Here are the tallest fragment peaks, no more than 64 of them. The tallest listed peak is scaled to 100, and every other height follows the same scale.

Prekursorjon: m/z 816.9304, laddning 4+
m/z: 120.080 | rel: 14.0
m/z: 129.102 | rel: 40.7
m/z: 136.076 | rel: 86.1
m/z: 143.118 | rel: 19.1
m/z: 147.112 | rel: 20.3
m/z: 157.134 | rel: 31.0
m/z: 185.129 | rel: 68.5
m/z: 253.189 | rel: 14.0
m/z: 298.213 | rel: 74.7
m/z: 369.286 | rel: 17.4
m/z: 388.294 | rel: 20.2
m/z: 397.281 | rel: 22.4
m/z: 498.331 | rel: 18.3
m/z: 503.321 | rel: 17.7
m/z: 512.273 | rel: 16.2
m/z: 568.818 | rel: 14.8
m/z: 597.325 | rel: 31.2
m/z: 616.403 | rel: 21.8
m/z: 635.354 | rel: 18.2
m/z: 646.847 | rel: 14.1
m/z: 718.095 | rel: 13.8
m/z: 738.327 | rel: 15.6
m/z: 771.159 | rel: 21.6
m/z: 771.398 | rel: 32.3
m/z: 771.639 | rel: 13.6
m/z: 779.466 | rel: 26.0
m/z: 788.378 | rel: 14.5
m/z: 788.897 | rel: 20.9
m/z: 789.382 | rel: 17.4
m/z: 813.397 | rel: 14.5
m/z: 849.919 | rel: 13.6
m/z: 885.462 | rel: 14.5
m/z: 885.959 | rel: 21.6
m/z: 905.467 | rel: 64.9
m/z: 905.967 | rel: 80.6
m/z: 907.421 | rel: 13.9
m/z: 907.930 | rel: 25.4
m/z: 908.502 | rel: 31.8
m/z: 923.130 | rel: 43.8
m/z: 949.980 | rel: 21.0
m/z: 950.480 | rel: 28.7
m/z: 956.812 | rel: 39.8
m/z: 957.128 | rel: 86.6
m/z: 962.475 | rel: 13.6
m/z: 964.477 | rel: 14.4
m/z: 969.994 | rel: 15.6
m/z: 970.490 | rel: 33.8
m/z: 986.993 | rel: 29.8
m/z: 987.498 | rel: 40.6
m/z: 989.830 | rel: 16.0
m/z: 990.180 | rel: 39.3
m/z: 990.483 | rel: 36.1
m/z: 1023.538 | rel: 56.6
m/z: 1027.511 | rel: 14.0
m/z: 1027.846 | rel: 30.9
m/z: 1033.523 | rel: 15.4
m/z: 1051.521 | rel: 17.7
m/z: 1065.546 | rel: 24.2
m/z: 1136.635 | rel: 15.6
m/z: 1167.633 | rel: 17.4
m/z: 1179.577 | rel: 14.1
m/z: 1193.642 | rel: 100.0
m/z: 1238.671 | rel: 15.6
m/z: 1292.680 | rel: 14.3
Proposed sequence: AIVEPYITEVLPEGWLTDATKWHVNPTGK
P(correct): 0.90
Formula: C152H230N36O44 | Calculated monoisotopic mass: 3263.6867 Da | Precursor mass error: +1.8 ppm | Share of listed intensity explained: 28% | Bonds covered: 7 of 28 | Measured neutral mass: 3263.692 Da
Interpreted peaks:
m/z: 120.080 | rel: 14.0 | id: unknown
m/z: 129.102 | rel: 40.7 | id: y1-18
m/z: 136.076 | rel: 86.1 | id: imm. Y
m/z: 143.118 | rel: 19.1 | id: unknown
m/z: 147.112 | rel: 20.3 | id: y1
m/z: 157.134 | rel: 31.0 | id: a2
m/z: 185.129 | rel: 68.5 | id: b2
m/z: 253.189 | rel: 14.0 | id: unknown
m/z: 298.213 | rel: 74.7 | id: unknown
m/z: 369.286 | rel: 17.4 | id: unknown
m/z: 388.294 | rel: 20.2 | id: unknown
m/z: 397.281 | rel: 22.4 | id: unknown
m/z: 498.331 | rel: 18.3 | id: unknown
m/z: 503.321 | rel: 17.7 | id: unknown
m/z: 512.273 | rel: 16.2 | id: unknown
m/z: 568.818 | rel: 14.8 | id: unknown
m/z: 597.325 | rel: 31.2 | id: y6-18
m/z: 616.403 | rel: 21.8 | id: unknown
m/z: 635.354 | rel: 18.2 | id: unknown
m/z: 646.847 | rel: 14.1 | id: unknown
m/z: 718.095 | rel: 13.8 | id: unknown
m/z: 738.327 | rel: 15.6 | id: unknown
m/z: 771.159 | rel: 21.6 | id: unknown
m/z: 771.398 | rel: 32.3 | id: unknown
m/z: 771.639 | rel: 13.6 | id: unknown
m/z: 779.466 | rel: 26.0 | id: unknown
m/z: 788.378 | rel: 14.5 | id: unknown
m/z: 788.897 | rel: 20.9 | id: unknown
m/z: 789.382 | rel: 17.4 | id: unknown
m/z: 813.397 | rel: 14.5 | id: unknown
m/z: 849.919 | rel: 13.6 | id: unknown
m/z: 885.462 | rel: 14.5 | id: unknown
m/z: 885.959 | rel: 21.6 | id: unknown
m/z: 905.467 | rel: 64.9 | id: unknown
m/z: 905.967 | rel: 80.6 | id: y16^2
m/z: 907.421 | rel: 13.9 | id: unknown
m/z: 907.930 | rel: 25.4 | id: unknown
m/z: 908.502 | rel: 31.8 | id: unknown
m/z: 923.130 | rel: 43.8 | id: unknown
m/z: 949.980 | rel: 21.0 | id: unknown
m/z: 950.480 | rel: 28.7 | id: unknown
m/z: 956.812 | rel: 39.8 | id: unknown
m/z: 957.128 | rel: 86.6 | id: unknown
m/z: 962.475 | rel: 13.6 | id: unknown
m/z: 964.477 | rel: 14.4 | id: unknown
m/z: 969.994 | rel: 15.6 | id: unknown
m/z: 970.490 | rel: 33.8 | id: y17^2
m/z: 986.993 | rel: 29.8 | id: unknown
m/z: 987.498 | rel: 40.6 | id: b26^3
m/z: 989.830 | rel: 16.0 | id: unknown
m/z: 990.180 | rel: 39.3 | id: unknown
m/z: 990.483 | rel: 36.1 | id: unknown
m/z: 1023.538 | rel: 56.6 | id: unknown
m/z: 1027.511 | rel: 14.0 | id: y27^3
m/z: 1027.846 | rel: 30.9 | id: y27^3+i
m/z: 1033.523 | rel: 15.4 | id: unknown
m/z: 1051.521 | rel: 17.7 | id: unknown
m/z: 1065.546 | rel: 24.2 | id: unknown
m/z: 1136.635 | rel: 15.6 | id: unknown
m/z: 1167.633 | rel: 17.4 | id: y10
m/z: 1179.577 | rel: 14.1 | id: unknown
m/z: 1193.642 | rel: 100.0 | id: unknown
m/z: 1238.671 | rel: 15.6 | id: y11
m/z: 1292.680 | rel: 14.3 | id: unknown

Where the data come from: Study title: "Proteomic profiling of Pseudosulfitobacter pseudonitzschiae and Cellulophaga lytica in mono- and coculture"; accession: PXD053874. Species in the dataset: Cellulophaga lytica and Pseudosulfitobacter pseudonitzschiae. The sample: material: cells from agar colonies; medium: RMAR agar (1.2% agar). The digesting enzyme was trypsin. Acquired on Orbitrap Exploris 480 with HCD.